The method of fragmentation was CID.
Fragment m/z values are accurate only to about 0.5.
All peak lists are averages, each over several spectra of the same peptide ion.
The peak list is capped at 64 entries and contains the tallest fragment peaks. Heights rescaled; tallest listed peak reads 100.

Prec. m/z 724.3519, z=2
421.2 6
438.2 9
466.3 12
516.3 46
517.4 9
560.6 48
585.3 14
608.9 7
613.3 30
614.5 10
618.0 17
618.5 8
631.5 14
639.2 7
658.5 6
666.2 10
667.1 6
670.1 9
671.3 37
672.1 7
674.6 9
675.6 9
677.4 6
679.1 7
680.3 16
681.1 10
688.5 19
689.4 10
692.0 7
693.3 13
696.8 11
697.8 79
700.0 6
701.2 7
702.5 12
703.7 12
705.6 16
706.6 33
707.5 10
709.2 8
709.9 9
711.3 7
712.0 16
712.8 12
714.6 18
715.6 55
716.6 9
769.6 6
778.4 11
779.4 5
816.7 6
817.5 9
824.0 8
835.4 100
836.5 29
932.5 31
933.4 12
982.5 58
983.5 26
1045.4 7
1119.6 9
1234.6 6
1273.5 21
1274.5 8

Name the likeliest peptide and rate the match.
VNDHFGFDLLDR
Chance of being right: 0.99

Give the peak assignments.
438.2: a4
466.3: b4
516.3: y4
517.4: y4 M+1
560.6: y9²⁺
585.3: a5
608.9: y10-H2O²⁺
613.3: b5
618.0: y10²⁺
631.5: y5
715.6: precursor-H2O²⁺
778.4: y6
779.4: y6 M+1
817.5: b7 or y7-H2O
835.4: y7
836.5: y7 M+1
932.5: b8
933.4: b8 M+1
982.5: y8
983.5: y8 M+1
1045.4: b9
1119.6: y9
1234.6: y10
1273.5: b11
1274.5: b11 M+1

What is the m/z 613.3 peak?
Peak at m/z 613.3, assigned b5: the first 5 residues (VNDHF), charge 1+.